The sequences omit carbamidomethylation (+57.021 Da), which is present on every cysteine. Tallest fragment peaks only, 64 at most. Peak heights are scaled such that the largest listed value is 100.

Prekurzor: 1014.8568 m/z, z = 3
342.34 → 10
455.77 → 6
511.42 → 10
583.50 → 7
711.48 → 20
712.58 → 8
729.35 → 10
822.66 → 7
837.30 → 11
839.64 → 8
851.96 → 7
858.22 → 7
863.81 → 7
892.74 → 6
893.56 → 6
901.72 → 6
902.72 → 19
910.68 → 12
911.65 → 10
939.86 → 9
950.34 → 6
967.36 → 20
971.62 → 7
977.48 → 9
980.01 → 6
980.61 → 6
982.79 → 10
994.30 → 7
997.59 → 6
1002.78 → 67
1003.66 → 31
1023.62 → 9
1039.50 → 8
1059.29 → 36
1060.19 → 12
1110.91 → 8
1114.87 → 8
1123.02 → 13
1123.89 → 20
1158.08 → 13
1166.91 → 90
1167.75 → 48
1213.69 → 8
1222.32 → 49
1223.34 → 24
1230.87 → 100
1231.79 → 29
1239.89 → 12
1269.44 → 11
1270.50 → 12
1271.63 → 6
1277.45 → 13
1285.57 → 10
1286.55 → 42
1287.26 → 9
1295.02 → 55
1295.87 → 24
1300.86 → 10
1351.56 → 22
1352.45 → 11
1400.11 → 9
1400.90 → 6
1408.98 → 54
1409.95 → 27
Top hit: LLDLQQSQLAEMESGVNYLAQTVNIHK
Posterior probability: 0.99
Other possibilities: none found
PTMs: none | Elemental formula: C132H216N36O44S | Calculated monoisotopic mass: 3041.5492 Da | Error: -0.2 ppm | Intensity explained: 56% | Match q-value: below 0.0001 | Precursor neutral mass: 3041.549 Da | Residues whose order the peaks leave open: Q6-S7, E13-S14, G15-V16, N17-Y18, Q21-V23, N24-K27
Matched peaks: 511.42 (y4); 839.64 (y7 +QTV); 910.68 (y8 +A); 455.77 (y8²⁺); 1023.62 (y9 +L); 1300.86 (y11 +NY); 729.35 (y13²⁺ +GV); 837.30 (y15²⁺ +ES); 902.72 (y16²⁺ +M); 967.36 (y17²⁺ +E); 1002.78 (y18²⁺ +A); 1059.29 (y19²⁺ +L); 1123.02 (y20²⁺ +Q); 1230.87 (y22²⁺ +QS); 1295.02 (y23²⁺ +Q); 1351.56 (y24²⁺ +L); 1408.98 (y25²⁺ +D); 939.86 (y25³⁺); 977.48 (y26³⁺ +L); 342.34 (b3 +LLD); 583.50 (b5 +LQ); 1039.50 (b9); 1110.91 (b10 +A); 1239.89 (b11 +E); 892.74 (y8-H2O); 711.48 (y6 or b6); 1166.91 (y21²⁺ or b21²⁺); 1400.11 (y12 or y25-H2O²⁺)

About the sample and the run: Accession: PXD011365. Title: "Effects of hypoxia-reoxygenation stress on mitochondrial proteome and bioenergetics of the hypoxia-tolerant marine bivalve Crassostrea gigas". The sample comes from Magallana gigas. Recorded for this sample: material: gill mitochondria; extract: phosphoprotein-enriched mitochondrial proteins. Digestion was done with trypsin. Fragment tolerance: 0.5 m/z.